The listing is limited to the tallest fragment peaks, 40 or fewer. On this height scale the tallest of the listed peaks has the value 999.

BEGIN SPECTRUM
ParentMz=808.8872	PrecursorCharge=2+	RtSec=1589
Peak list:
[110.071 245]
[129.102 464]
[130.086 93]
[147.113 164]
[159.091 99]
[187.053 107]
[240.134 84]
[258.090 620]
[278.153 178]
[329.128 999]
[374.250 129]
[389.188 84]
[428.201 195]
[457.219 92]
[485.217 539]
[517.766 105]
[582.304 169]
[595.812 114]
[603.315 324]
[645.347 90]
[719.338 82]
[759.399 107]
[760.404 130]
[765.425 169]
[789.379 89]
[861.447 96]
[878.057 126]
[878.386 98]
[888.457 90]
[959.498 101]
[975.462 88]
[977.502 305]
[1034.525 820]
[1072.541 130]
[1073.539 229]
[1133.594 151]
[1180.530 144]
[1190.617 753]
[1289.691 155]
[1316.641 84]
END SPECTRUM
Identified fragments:
imm W: 159.091
y5: 603.315
y7: 759.399
y10: 1072.541
Assignment: DWSGVNAQGVEVAER [low]
Neutral mass: 1615.760 Da
Likely co-fragmented peptide: VEDRTFICSEKEEDAGPTNHWADPVEMK [z=4] - y1 147.113, y2 278.153, y7 789.379, b7 861.447, y8 975.462, b10 1180.530

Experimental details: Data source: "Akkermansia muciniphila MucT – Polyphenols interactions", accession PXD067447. Sample source (organism): Akkermansia muciniphila ATCC BAA-835. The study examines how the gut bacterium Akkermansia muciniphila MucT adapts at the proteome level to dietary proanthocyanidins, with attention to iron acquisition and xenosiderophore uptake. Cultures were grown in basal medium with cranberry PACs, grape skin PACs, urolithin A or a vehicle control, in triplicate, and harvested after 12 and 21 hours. Digestion enzyme: trypsin. Acquisition: HCD on Orbitrap Exploris 480.